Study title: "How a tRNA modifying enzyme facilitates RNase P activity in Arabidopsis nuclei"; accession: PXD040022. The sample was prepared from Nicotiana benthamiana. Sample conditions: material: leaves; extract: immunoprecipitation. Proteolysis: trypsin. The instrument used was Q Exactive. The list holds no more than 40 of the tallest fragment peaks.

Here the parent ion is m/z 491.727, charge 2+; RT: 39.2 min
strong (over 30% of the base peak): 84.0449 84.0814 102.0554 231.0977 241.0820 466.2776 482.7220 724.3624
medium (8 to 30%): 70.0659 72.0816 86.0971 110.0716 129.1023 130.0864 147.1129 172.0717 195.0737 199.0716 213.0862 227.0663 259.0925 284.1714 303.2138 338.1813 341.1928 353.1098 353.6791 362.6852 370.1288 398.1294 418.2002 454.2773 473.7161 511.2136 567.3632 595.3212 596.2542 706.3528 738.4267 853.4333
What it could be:
1) EEEEYRK	99%
Monoisotopic mass: 981.4403 Da | Matched intensity: 67% | Bond coverage: 5 of 6 | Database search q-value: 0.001 | Observed mass: 981.439 Da | Cleavage: one end was not made by the enzyme | Order taken from the database: none
Identified fragments:
147.1129 → y1 +K
303.2138 → y2 +R
466.2776 → y3 +Y
595.3212 → y4 +E
724.3624 → y5 +E
362.6852 → y5(2+)
259.0925 → b2 +EE
129.1023 → y1-H2O
130.0864 → y1-NH3
706.3528 → y5-H2O
353.6791 → y5-H2O(2+)
418.2002 → y6-H2O(2+)
241.0820 → b2-H2O
370.1288 → b3-H2O
102.0554 → a1
231.0977 → a2
482.7220 → precursor-H2O(2+)
84.0449 → E-H2O immonium
84.0814 → K-NH3 immonium